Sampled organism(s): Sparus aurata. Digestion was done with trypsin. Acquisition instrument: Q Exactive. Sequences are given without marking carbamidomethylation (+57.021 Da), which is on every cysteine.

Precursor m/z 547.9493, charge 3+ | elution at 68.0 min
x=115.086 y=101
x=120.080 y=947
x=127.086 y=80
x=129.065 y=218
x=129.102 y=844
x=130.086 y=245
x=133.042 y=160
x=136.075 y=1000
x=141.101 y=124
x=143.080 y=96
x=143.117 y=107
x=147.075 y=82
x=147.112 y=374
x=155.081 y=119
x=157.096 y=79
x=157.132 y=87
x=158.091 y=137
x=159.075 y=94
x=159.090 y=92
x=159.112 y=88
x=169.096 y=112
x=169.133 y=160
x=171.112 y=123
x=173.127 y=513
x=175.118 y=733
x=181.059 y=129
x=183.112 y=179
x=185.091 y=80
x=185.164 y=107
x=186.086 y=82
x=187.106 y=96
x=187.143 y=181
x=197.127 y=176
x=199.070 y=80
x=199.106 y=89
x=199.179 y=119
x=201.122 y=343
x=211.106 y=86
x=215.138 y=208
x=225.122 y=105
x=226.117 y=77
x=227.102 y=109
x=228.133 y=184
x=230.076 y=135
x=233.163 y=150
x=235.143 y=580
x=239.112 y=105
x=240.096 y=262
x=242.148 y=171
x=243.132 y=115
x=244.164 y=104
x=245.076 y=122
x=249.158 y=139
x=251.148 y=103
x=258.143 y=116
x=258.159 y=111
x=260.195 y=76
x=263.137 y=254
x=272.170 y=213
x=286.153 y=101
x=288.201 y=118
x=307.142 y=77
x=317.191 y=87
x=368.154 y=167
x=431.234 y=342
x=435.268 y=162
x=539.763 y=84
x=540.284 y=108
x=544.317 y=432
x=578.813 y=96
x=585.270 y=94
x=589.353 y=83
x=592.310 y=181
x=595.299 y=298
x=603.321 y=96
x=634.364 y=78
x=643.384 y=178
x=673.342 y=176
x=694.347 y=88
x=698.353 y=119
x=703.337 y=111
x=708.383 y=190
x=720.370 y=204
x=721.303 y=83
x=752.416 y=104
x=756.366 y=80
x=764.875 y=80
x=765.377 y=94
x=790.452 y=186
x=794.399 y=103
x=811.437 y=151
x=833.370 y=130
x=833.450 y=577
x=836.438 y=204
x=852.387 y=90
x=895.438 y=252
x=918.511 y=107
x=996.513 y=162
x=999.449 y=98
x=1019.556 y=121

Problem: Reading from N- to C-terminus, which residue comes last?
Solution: R = arginine.

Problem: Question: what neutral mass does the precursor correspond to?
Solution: Result 1640.826 Da; calc: (m/z − 1.00728) × 3.

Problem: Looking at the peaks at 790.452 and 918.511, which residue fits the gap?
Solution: A residue mass of 128.059, that of glutamine (Q), matches the observed gap of 128.059.

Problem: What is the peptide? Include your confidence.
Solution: LNEEHTQFVLNAAR (high, 99%)

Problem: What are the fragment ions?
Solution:
ion	m/z
F immonium	120.080
y1-NH3	158.091
y1	175.118
b2-NH3	211.106
b2	228.133
y3	317.191
internal EHT	368.154
y4	431.234
y5	544.317
y10(2+)	578.813
y6	643.384
y13-NH3(2+)	756.366
y13(2+)	764.875
y13(2+) iso1	765.377
y7	790.452
b7	852.387
y8	918.511
b8	999.449
y9	1019.556

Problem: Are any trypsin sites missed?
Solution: Zero missed sites.

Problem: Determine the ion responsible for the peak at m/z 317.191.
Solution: That peak, m/z 317.191, is y3: the last 3 residues (AAR), charge 1+.

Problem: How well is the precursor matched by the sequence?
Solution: The theoretical m/z is 547.9496, which gives an error of -0.6 ppm.

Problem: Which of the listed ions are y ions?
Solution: y1, y3, y4, y5, y6, y7, y8, y9, y10 and y13.